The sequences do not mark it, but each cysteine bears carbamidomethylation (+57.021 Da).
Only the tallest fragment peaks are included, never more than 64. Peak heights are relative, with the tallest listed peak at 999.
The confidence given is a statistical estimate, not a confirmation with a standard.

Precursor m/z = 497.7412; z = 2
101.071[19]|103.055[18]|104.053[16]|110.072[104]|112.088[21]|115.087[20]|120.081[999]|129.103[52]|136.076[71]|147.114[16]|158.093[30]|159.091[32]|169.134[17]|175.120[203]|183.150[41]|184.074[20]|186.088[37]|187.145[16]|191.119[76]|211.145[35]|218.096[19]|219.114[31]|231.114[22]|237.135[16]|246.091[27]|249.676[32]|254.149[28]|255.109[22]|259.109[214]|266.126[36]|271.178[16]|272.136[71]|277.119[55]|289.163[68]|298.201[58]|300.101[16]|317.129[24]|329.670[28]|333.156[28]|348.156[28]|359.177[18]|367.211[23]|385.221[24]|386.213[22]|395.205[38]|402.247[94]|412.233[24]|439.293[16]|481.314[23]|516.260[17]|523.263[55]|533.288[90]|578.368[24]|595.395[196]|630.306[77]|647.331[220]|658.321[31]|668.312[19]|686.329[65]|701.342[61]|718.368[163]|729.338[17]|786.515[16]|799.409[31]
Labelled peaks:
175.12,y1 +R
289.16,y2 +N
402.25,y3 +L
533.29,y4 +M
647.33,y5 +N
718.37,y6 +A
277.12,b2 +(ac)-SF
348.16,b3 +A
158.09,y1-NH3
272.14,y2-NH3
385.22,y3-NH3
516.26,y4-NH3
630.31,y5-NH3
701.34,y6-NH3
259.11,b2-H2O
186.09,AN internal
191.12,FA-CO internal
218.10,NM-CO internal
219.11,FA internal
246.09,NM internal
317.13,ANM internal
333.16,FAN internal
359.18,NML internal
104.05,imm M
112.09,imm R-NH3
120.08,imm F
Best candidate: (ac)-SFANMLNR (near certain)
Modified residues: acetylation on the N-terminus
Theoretical neutral mass: 993.4702 Da
Precursor error: -2.4 ppm
Share of listed intensity explained: 67%
From protein: calcium/calmodulin-dependent protein kinase (camk-1, V5IQT6)
Residues: 2-9
Precursor neutral mass: 993.468 Da
Order taken from the database: S1-F2

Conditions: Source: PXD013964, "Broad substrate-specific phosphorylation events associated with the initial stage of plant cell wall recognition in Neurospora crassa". In terms of species, the sample is from Neurospora crassa. Experimental condition: strain: FGSC 2489; genotype: wild type; medium: Vogel's salts, pre-grown on 2% sucrose; treatment: D-xylose; dose: 2 mM; time: 2 minute. Enzyme: trypsin. Instrument = Q Exactive.